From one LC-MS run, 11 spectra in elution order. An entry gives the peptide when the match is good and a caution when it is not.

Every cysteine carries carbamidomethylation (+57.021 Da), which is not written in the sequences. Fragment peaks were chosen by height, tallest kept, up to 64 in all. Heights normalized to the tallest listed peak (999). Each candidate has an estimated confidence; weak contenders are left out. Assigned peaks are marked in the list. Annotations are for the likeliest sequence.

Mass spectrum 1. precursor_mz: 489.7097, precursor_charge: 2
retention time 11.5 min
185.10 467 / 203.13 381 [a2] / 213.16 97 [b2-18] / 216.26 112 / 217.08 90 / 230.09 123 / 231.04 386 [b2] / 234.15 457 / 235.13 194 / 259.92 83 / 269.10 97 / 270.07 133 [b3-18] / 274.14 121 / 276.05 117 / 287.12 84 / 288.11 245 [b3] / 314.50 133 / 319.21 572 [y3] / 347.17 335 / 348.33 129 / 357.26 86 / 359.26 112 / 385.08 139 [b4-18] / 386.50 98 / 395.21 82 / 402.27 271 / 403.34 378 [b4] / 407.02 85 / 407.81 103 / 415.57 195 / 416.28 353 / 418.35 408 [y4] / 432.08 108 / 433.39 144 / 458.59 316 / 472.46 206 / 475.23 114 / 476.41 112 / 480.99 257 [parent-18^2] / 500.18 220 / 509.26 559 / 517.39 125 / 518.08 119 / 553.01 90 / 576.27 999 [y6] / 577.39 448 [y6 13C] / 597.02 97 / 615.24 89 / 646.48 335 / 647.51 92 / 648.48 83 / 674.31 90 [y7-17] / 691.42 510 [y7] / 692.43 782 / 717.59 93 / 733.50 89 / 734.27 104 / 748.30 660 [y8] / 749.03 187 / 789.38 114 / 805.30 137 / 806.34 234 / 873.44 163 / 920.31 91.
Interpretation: DDGDSAVGSR - 99%
Modifications: none | Calculated monoisotopic mass: 977.4050 Da | Matched intensity: 40% | Bond coverage: 5 of 9 | From protein: Enhancer of mRNA-decapping protein 4 (Edc4, Q3UJB9) | Position in protein: 933-942

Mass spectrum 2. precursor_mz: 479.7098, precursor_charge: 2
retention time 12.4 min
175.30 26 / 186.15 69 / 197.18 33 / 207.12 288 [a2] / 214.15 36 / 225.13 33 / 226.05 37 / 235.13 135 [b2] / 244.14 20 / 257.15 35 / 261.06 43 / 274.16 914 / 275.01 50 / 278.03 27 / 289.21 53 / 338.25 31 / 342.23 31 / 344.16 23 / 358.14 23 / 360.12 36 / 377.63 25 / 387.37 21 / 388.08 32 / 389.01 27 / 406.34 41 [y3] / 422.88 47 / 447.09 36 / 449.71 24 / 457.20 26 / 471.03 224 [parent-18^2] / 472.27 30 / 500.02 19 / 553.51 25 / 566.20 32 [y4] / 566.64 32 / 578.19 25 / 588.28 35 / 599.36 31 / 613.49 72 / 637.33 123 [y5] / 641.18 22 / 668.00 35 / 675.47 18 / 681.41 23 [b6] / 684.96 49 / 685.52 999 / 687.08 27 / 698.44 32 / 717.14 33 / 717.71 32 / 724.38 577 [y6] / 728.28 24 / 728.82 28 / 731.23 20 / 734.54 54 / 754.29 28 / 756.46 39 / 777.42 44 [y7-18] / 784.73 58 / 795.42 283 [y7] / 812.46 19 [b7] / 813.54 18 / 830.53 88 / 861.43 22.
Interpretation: YASACQMK - 98%
Modifications: only the fixed ones | Calculated monoisotopic mass: 957.4048 Da | Matched intensity: 33% | Bond coverage: 7 of 7 | From protein: Cation-independent mannose-6-phosphate receptor (Igf2r, Q07113) | Position in protein: 819-826

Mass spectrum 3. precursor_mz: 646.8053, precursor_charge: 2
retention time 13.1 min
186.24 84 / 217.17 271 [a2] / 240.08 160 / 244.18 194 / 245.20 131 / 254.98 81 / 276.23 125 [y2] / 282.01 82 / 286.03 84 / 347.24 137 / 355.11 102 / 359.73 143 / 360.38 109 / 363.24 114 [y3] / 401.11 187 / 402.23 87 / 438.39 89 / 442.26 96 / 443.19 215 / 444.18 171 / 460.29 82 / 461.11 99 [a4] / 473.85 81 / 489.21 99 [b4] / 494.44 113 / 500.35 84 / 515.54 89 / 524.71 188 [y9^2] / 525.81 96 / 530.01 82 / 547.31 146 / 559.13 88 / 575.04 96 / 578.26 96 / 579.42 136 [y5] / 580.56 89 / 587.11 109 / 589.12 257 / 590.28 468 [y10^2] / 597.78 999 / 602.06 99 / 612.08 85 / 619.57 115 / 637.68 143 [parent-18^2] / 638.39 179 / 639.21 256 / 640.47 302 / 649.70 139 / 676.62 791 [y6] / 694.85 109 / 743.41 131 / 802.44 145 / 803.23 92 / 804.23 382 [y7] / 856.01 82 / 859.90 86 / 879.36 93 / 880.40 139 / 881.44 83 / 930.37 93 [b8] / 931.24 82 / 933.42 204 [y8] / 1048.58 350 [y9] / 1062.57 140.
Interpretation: LMDEKPSESEK - 99%
Modifications: none | Calculated monoisotopic mass: 1291.5966 Da | Matched intensity: 33% | Bond coverage: 8 of 10 | From protein: Histone-lysine N-methyltransferase SMYD3 (Smyd3, Q9CWR2) | Position in protein: 112-122

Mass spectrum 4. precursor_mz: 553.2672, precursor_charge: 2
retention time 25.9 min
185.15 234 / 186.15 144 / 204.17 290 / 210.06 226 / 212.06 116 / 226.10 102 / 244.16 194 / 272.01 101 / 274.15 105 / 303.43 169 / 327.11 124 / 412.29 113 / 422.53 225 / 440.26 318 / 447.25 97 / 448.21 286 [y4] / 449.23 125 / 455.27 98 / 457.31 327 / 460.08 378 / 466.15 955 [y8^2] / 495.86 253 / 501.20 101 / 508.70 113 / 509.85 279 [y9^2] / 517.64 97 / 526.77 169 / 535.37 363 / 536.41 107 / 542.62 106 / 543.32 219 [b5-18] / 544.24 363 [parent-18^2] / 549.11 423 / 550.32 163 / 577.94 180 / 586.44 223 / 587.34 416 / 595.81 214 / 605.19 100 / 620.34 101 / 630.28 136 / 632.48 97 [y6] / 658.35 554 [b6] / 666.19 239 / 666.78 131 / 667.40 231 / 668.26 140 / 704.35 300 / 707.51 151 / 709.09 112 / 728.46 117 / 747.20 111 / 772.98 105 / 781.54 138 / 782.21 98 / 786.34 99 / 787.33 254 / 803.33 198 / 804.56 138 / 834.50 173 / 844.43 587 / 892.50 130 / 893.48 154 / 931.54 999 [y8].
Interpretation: SSLWSPGSER - 25%

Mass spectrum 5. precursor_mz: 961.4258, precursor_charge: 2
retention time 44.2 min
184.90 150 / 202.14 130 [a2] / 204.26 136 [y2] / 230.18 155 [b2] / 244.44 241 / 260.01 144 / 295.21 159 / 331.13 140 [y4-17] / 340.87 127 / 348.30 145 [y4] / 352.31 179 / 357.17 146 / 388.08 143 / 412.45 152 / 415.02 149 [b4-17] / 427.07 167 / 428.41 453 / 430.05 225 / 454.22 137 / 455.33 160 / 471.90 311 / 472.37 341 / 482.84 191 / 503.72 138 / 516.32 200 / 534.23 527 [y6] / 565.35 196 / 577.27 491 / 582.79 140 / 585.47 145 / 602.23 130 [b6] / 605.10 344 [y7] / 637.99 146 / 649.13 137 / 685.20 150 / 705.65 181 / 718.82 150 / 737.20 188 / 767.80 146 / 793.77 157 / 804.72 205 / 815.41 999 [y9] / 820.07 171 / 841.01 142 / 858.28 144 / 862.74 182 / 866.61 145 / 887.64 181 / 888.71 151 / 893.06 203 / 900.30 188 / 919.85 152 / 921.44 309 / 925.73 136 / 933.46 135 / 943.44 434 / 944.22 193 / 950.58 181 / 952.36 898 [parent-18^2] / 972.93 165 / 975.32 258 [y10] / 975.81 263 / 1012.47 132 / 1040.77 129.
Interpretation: QTSDGLSEECPLAGESGGK - 99%
Modifications: only the fixed ones | Calculated monoisotopic mass: 1920.8371 Da | Matched intensity: 29% | Bond coverage: 8 of 18 | From protein: Aftiphilin (Aftph, Q80WT5) | Position in protein: 500-518

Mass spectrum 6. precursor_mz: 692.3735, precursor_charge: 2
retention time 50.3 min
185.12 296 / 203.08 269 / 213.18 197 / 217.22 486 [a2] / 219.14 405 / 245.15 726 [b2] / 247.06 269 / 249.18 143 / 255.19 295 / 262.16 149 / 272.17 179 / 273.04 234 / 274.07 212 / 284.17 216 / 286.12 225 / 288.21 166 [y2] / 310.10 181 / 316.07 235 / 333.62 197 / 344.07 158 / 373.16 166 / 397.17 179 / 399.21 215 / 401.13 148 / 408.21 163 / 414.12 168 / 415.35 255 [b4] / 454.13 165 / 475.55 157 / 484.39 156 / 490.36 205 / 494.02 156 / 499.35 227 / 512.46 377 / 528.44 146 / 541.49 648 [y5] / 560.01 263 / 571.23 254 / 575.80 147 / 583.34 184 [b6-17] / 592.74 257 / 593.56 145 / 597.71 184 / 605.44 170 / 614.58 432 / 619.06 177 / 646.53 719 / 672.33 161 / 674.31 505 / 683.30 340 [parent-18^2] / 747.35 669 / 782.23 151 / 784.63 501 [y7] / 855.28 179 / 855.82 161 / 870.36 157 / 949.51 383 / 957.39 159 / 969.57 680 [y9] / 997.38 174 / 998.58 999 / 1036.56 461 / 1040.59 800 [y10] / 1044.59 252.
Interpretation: IMVANANEPGVLR - 95%
Modifications: none | Calculated monoisotopic mass: 1382.7340 Da | Matched intensity: 26% | Bond coverage: 6 of 12 | From protein: Calmegin (Clgn, P52194) | Position in protein: 448-460

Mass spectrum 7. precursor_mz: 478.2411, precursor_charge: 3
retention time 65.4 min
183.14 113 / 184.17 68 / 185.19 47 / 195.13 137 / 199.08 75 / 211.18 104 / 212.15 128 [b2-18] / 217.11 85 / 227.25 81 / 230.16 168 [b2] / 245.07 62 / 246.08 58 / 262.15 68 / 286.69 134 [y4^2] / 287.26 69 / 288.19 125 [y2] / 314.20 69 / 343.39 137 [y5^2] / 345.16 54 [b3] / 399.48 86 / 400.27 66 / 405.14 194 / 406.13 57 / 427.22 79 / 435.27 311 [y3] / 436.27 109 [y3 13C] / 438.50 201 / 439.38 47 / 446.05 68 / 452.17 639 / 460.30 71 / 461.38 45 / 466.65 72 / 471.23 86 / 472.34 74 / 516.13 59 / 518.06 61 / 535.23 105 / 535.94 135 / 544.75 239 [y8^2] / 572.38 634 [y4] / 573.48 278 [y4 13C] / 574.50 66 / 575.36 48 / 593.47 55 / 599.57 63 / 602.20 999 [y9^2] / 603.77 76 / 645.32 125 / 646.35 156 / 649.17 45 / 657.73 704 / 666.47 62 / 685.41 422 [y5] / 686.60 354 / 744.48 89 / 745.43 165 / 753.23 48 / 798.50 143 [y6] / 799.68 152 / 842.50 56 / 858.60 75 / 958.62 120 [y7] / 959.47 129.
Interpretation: TQDECILHFLR via the M+1 peak - 90%
Modifications: only the fixed ones | Calculated monoisotopic mass: 1430.6976 Da | Matched intensity: 41% | Bond coverage: 8 of 10

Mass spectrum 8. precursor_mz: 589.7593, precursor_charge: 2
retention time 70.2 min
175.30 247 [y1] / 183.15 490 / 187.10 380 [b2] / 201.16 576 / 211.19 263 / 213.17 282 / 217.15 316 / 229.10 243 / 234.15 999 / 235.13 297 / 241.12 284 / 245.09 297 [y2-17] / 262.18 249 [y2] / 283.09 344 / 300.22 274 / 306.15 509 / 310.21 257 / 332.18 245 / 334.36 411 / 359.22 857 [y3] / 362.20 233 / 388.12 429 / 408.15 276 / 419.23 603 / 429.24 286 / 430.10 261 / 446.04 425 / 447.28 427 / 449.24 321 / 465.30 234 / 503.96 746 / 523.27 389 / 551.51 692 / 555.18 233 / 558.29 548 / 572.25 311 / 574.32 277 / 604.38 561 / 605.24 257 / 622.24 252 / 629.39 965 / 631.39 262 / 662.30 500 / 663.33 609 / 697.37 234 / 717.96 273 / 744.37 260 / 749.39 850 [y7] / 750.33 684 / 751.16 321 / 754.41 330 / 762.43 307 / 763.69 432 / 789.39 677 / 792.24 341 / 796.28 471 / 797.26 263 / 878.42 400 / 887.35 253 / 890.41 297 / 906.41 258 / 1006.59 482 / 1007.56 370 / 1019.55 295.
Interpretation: GEDKM[Oxidation]DGAPSR - 90%
Modifications: oxidation on M5 | Calculated monoisotopic mass: 1177.5034 Da | Matched intensity: 11% | Bond coverage: 5 of 10 | From protein: Polypyrimidine tract-binding protein 2 (Ptbp2, Q91Z31) | Position in protein: 49-59

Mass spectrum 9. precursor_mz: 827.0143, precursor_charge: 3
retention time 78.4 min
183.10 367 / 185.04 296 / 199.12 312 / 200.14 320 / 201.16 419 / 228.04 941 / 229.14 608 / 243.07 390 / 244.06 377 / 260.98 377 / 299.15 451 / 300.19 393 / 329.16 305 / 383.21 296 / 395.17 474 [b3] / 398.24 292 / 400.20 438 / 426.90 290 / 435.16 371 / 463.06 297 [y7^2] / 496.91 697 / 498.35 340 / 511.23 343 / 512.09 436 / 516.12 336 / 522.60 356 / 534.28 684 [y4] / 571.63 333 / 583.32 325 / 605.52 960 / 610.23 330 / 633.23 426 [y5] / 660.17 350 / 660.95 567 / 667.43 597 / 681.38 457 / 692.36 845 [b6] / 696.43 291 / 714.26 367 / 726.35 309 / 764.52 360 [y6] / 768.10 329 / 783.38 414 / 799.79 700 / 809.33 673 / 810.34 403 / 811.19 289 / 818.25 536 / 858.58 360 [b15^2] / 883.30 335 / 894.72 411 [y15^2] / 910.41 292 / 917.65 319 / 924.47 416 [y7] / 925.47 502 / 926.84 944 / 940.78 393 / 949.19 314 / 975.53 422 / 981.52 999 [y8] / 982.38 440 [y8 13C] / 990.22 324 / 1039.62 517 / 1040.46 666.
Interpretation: YACSPLPSYLEGCGCMVEEEK - 90%
Modifications: only the fixed ones | Calculated monoisotopic mass: 2478.0212 Da | Matched intensity: 20% | Bond coverage: 7 of 20 | From protein: Nuclear pore complex protein Nup98-Nup96 (Nup98, Q6PFD9) | Position in protein: 1461-1481

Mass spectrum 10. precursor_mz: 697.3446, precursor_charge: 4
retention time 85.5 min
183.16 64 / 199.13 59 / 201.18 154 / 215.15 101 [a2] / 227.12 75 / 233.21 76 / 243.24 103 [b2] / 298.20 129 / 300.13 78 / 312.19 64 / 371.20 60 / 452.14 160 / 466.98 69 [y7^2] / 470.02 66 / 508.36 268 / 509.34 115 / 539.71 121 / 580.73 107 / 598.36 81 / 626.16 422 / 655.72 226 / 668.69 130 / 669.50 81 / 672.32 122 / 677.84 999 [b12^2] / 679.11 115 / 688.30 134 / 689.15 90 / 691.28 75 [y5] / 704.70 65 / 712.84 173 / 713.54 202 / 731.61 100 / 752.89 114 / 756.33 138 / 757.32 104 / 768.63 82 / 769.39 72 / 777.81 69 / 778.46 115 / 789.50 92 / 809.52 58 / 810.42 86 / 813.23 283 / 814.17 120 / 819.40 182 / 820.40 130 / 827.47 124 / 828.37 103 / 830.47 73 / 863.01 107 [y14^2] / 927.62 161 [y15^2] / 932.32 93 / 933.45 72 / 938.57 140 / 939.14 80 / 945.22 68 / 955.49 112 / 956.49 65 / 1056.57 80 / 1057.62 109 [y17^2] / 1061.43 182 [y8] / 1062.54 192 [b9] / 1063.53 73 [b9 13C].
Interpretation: [Gln->pyro-Glu]-QMLTESM[Oxidation]LEPVPELKEQIQAWMR - 50% / [Gln->pyro-Glu]-QM[Oxidation]LTESMLEPVPELKEQIQAWMR - 40%
Too few site-determining ions to place the modification firmly.

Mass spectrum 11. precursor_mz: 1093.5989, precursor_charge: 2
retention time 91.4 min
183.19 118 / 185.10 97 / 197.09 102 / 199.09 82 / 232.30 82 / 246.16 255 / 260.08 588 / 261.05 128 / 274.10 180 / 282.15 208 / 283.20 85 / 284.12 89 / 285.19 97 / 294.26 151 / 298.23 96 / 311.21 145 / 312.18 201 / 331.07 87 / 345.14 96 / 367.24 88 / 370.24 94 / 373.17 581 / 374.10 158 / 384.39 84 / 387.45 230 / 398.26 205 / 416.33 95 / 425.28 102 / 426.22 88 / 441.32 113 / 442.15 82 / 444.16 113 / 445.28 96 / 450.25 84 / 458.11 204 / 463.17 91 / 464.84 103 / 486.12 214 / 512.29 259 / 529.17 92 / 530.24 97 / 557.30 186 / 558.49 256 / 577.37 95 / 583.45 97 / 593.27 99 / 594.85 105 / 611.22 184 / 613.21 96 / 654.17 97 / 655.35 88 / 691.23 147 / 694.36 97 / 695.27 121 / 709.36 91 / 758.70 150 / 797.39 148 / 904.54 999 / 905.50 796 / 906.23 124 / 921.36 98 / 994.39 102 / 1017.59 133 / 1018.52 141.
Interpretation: no confident match

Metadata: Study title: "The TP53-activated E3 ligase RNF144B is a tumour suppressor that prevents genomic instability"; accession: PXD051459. In terms of species, the sample is from Mus musculus. The study asks which proteins the TP53 target E3 ubiquitin ligase RNF144B controls during suppression of transformation. Oncogene-expressing (E1A and HRas G12V) mouse embryonic fibroblasts carrying a control shRNA against Renilla luciferase or an shRNA against Rnf144b were compared by label-free steady-state proteomics in three biological replicates each. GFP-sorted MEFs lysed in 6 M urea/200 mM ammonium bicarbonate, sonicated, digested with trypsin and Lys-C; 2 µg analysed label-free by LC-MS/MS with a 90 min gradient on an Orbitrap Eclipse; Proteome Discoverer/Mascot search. The sample: material: oncogene-expressing (E1A, HRas G12V) mouse embryonic fibroblasts; genotype: control shRNA (Renilla); medium: DMEM with 10% FBS. Proteins were cut into peptides with trypsin. MS2 spectra: HCD, acquired on Orbitrap Eclipse. Fragments were measured at unit resolution, so match them within 0.5 m/z.